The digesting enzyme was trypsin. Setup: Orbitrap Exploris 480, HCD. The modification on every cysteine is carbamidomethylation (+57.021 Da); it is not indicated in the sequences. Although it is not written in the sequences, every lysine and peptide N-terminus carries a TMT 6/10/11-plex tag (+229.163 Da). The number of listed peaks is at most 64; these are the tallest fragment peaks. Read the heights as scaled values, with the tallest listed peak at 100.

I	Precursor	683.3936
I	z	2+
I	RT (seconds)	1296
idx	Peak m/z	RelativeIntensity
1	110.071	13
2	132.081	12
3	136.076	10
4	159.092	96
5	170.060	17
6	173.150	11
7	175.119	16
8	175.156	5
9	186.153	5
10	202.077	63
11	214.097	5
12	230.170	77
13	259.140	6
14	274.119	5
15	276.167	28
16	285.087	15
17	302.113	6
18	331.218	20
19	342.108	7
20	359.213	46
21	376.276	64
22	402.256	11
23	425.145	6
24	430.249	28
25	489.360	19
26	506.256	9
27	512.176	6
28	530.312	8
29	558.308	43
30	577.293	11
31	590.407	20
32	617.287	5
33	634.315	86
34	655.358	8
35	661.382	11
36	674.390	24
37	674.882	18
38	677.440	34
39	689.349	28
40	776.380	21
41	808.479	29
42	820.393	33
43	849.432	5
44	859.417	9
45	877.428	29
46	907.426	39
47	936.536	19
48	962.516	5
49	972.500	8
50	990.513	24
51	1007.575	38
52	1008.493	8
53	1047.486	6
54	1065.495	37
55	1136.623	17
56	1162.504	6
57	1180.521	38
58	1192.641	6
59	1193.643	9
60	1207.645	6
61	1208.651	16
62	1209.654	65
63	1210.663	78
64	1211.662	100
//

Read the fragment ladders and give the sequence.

The precursor's neutral mass is 1364.773 Da, given m/z 683.3936 and charge 2+.

y ions, from the C-terminus, starting at water plus a proton (19.018):
y1 376.276: +357.258 = K(+229.16)
y2 489.360: +113.084 = L/I
y3 590.407: +101.047 = T
y4 677.440: +87.033 = S
y5 808.479: +131.039 = M
y6 936.536: +128.057 = Q
y7 1007.575: +71.039 = A
The last y ion falls 358.20 short of MH+, which corresponds to E with the terminal +229.16

b-ion ladder, read starting at the N-terminus, from a single proton (1.007):
b1 359.213: +358.206 = E with the terminal +229.16
b2 430.249: +71.036 = A
b3 558.308: +128.059 = Q
b4 689.349: +131.041 = M
b5 776.380: +87.031 = S
b6 877.428: +101.048 = T
b7 990.513: +113.085 = L/I
Delta mass, final b ion to full peptide (MH+ minus water): 357.26 = K(+229.16)

matched_peptide = EAQMSTIK; calculated_mass = 1364.774 Da. The masses do not tell L from I, so that choice is not read from the ladders.

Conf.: confident
Peaks accounted for: tag ion 230.170; a1 331.218; b1 359.213; y1 376.276; a2 402.256; b2 430.249; y2 489.360; a3 530.312; b3 558.308; y3 590.407; precursor-H2O++ 674.390; precursor-NH3++ 674.882; y4 677.440; b4 689.349; b5 776.380; y5 808.479; a6 849.432; b6-H2O 859.417; b6 877.428; y6 936.536; a7 962.516; b7-H2O 972.500; b7 990.513; y7 1007.575